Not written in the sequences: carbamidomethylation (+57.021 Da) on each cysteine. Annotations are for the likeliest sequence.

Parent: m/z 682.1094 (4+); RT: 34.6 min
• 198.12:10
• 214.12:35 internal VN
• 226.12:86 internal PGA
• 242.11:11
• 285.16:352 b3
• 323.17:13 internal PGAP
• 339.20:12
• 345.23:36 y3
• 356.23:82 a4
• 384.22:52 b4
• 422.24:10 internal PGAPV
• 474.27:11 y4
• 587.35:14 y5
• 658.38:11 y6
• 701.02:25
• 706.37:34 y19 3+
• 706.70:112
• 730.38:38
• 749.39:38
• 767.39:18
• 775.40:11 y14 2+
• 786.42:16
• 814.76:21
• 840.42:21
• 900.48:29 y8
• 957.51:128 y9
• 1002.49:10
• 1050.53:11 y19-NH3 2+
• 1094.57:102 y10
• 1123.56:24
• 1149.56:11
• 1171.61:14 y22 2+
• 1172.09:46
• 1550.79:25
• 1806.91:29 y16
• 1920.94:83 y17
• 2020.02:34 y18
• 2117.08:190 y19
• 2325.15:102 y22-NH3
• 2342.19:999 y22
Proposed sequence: AVNVPGAPVNKEQAQQHGNQALEGLR
Assignment confidence: 99%
PTMs: none
Elemental formula: C115H189N39O38
Monoisotopic mass: 2724.4056 Da
Error: +1.1 ppm
Matched intensity: 85%
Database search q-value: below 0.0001
Neutral mass: 2724.408 Da
Residues the ladder does not order: A1-N3, P5-A7, K11-E12, Q13-Q16, N19-Q20, G24-R26

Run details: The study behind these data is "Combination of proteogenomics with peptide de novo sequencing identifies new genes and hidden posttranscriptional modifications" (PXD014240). The sample originates from Sordaria macrospora. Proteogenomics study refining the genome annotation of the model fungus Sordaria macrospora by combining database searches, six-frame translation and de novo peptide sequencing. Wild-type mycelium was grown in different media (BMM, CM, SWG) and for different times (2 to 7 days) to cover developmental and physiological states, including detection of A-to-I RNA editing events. The sample: strain: R19027 (wild type); genotype: wild type; genome: PRJNA391581; material: mycelium; time: 7 days; medium: BMM liquid medium; method: trypsin digestion, pH 8. For digestion, trypsin was used.